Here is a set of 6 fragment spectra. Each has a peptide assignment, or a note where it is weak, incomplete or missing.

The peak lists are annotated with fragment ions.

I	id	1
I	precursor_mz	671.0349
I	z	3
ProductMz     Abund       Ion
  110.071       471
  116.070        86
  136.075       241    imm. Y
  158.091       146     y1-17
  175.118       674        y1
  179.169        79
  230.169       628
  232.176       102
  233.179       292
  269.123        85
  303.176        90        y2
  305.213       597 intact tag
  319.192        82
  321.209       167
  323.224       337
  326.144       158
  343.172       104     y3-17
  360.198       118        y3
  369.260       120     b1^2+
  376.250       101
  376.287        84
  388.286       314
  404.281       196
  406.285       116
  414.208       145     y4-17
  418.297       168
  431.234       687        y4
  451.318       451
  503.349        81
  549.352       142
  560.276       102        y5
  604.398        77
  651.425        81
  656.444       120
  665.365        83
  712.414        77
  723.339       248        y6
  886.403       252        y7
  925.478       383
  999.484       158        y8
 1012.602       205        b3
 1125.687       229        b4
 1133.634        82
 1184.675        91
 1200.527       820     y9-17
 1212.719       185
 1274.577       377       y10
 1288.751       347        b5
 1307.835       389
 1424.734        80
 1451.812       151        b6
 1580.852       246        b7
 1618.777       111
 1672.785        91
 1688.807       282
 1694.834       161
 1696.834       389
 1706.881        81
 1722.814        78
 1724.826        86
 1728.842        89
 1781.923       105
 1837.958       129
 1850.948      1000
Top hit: [+304.2071]-K[+304.2071]GW[+31.9898]LYYEAGQR
Reliability: fairly high, 90%
Not ruled out: none
Molecular formula: C80[13C]14H141N19[15N]4O25 | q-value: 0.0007 | Protein's organism: Mus musculus

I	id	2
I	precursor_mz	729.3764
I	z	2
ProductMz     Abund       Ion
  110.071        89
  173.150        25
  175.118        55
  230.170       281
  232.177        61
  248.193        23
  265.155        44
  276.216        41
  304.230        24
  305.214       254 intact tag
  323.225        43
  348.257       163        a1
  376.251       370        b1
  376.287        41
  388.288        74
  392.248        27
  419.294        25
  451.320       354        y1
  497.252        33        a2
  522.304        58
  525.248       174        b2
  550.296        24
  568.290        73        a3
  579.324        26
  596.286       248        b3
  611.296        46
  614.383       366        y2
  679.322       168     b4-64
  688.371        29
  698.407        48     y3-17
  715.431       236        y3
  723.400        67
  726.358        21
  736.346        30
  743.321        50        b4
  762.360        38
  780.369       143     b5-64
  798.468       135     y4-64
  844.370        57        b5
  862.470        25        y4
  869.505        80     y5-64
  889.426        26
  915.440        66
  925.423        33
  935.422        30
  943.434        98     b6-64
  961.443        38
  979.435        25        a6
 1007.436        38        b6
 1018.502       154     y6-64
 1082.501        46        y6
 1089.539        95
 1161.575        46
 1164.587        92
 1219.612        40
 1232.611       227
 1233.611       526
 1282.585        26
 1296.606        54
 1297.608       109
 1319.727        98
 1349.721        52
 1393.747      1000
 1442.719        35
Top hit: [+304.2071]-AC[+45.9877]AM[+15.9949]TYK[+304.2071]
Reliability: fairly high, 90%
Not ruled out: none
Protein's organism: Mus musculus

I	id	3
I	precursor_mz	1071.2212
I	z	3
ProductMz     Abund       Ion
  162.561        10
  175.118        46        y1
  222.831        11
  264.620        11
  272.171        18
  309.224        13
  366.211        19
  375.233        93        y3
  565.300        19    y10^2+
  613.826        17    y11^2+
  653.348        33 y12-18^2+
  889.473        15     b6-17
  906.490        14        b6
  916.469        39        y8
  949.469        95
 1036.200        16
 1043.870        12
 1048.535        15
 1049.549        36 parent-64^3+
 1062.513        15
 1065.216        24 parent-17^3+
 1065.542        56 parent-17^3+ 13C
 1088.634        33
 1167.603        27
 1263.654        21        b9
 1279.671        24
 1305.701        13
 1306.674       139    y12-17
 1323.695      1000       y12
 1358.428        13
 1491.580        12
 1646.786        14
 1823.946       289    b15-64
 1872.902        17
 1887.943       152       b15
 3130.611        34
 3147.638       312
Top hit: [+304.2071]-ASEASRPIM[+15.9949]AQNPVDPPGRPEVTDVTR with an M+1 precursor
Reliability: low, 60%
Not ruled out: [+304.2071]-ASEASRP[+15.9949]IMAQNPVDPPGRPEVTDVTR with an M+1 precursor, very low, 25%
Protein's organism: Mus musculus

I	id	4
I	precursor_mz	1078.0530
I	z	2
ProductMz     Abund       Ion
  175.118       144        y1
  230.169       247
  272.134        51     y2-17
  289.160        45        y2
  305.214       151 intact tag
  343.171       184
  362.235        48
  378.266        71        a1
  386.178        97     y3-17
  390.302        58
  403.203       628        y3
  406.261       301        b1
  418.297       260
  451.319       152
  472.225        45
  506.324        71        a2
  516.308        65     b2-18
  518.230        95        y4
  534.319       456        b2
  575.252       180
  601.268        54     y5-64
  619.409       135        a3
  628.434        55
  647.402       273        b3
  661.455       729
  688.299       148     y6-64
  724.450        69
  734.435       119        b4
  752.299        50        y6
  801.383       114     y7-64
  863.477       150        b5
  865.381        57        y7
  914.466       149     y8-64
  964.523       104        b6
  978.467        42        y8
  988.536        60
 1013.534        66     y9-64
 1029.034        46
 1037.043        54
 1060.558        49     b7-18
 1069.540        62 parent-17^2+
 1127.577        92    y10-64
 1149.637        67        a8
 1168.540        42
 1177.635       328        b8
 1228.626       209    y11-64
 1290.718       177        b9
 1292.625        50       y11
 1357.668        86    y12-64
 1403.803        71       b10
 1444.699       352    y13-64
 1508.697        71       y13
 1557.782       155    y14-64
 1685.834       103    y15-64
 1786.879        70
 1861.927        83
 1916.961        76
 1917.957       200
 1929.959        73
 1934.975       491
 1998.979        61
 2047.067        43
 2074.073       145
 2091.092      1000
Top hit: [+304.2071]-TQISETNVILSM[+15.9949]DNNR
Reliability: high, 99%
Not ruled out: none
Molecular formula: C82[13C]7H152N24[15N]2O33S | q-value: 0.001 | Protein's organism: Homo sapiens

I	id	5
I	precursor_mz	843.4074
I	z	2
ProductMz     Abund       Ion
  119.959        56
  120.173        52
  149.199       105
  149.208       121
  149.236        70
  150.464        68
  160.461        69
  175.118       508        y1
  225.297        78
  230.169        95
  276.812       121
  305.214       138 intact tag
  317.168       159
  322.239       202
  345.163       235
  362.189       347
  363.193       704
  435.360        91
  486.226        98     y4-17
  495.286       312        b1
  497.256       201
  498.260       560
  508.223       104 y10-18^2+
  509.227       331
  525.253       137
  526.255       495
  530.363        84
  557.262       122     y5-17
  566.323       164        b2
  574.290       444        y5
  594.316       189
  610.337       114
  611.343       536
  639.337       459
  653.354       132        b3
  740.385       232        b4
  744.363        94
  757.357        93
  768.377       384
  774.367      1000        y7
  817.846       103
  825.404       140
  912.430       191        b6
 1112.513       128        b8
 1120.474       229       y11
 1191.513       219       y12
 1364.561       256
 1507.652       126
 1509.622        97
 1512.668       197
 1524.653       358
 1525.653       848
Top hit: [+304.2071]-W[+3.9949]ASSGDAEAQAER
Reliability: fairly high, 90%
Not ruled out: none
Molecular formula: C63[13C]7H109N19[15N]2O27 | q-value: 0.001 | Protein's organism: Mus musculus

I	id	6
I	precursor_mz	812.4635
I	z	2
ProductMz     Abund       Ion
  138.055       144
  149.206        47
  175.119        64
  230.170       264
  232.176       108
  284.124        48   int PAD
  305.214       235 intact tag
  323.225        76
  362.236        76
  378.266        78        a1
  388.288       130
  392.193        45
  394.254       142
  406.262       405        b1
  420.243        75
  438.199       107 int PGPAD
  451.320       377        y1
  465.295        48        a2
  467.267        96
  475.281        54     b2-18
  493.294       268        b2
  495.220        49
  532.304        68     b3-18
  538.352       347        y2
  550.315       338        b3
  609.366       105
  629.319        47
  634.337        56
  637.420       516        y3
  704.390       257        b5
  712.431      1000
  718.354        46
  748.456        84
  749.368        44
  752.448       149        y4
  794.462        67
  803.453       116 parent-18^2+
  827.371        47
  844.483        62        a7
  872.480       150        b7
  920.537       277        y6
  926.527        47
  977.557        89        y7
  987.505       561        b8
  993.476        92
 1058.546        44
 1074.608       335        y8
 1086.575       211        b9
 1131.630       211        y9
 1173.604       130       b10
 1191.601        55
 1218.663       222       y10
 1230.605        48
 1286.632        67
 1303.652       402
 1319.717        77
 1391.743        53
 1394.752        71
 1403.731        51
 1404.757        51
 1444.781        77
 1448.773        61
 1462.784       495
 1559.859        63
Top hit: [+304.2071]-TSGPGPADVSK[+304.2071]
Reliability: high, 99%
Not ruled out: none
Molecular formula: C58[13C]14H120N14[15N]4O23 | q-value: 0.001 | Protein's organism: Mus musculus

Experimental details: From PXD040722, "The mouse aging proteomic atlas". Species: Mus musculus. Proteins were cut into peptides with trypsin. Analysis was carried out on Orbitrap Fusion Lumos.